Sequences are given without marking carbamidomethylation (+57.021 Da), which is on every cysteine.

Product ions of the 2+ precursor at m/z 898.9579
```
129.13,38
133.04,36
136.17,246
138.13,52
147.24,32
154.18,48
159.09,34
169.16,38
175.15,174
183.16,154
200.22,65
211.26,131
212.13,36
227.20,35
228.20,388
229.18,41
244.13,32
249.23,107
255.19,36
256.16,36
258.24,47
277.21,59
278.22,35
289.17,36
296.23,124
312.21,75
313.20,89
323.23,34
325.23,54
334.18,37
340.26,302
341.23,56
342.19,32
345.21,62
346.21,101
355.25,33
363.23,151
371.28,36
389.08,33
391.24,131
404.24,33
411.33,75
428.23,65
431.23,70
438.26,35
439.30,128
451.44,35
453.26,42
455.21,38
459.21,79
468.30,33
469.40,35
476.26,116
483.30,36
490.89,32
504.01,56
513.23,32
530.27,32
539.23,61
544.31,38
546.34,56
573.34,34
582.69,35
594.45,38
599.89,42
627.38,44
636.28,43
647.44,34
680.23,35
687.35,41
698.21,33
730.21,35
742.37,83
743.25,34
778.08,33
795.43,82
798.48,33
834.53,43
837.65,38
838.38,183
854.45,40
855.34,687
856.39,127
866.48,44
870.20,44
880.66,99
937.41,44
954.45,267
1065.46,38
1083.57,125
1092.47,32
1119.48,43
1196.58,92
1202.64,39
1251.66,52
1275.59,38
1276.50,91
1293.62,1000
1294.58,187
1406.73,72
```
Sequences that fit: {"GGIYLPLEVPASQCHR": "99%"}
PTMs: only the fixed ones
Elemental formula: C79H125N23O23S
Calculated monoisotopic mass: 1795.9039 Da
Matched intensity: 51%
Backbone bonds with an ion: 10 of 15
Protein: OTU domain-containing protein 7B (OTUD7B, Q6GQQ9)
Organism: Homo sapiens
Cleavage: one end was not made by the enzyme
Order taken from the database: G1-I3, P10-A11, S12-C14
Assignments:
175.15	y1
312.21	y2
687.35	y5
855.34	y7
954.45	y8
1083.57	y9
1196.58	y10
1293.62	y11
1406.73	y12
228.20	b3
391.24	b4
455.21	y3-NH3
838.38	y7-NH3
937.41	y8-NH3
1065.46	y9-H2O
1275.59	y11-H2O
200.22	a3
363.23	a4
476.26	a5
573.34	a6
136.17	Y immonium
856.39	y7+i
1294.58	y11+i

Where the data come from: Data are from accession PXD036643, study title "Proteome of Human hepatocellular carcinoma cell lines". Organism: Homo sapiens. Sample conditions: run type: fraction series; strain: HCCLM3; material: cultured cells; health: hepatocellular carcinoma; medium: DMEM with 10% fetal bovine serum; extract: whole-cell lysate tryptic peptides, high-pH reversed-phase fractionated; fraction: 6. The sample was digested using trypsin. Fragmentation: HCD; instrument: Q Exactive HF. Fragment masses are of low resolution, good to about 0.5 m/z.